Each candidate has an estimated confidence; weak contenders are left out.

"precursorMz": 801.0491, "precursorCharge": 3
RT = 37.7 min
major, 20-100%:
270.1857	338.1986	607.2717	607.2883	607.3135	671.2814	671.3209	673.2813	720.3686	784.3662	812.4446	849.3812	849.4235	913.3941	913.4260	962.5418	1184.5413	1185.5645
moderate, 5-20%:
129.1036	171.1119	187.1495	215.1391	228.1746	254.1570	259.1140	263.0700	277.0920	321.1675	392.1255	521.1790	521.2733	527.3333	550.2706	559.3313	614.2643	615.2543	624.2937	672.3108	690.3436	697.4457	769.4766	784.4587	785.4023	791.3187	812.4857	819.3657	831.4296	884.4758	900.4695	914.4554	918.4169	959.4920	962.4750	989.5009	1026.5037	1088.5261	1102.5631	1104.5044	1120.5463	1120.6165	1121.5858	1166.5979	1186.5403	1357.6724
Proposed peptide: GLVKEGIDM(ox)EEGTLEIGM(ox)EYR (prob. 0.99)
Calculated monoisotopic mass: 2400.1189 Da | Precursor mass error: +2.7 ppm | Matched intensity: 40% | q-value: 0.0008 | Precursor neutral mass: 2400.125 Da
Peaks accounted for: 671.2814 y5, 720.3686 y6-CH4SO, 913.3941 y7, 784.3662 y6, 1185.5645 y10 13C, 812.4446 b8, 1184.5413 y10, 607.2883 y5-CH4SO, 270.1857 b3, 697.4457 b7, 1357.6724 b13-H2O, 1026.5037 y8, 1088.5261 b10, 550.2706 y4-CH4SO, 784.4587 a8, 614.2643 y4, 321.1675 y2-NH3, 527.3333 b5, 959.4920 b9, 171.1119 b2

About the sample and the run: Species in the dataset: Arabidopsis thaliana and Zea mays. Protease: trypsin. Acquired on TripleTOF 5600.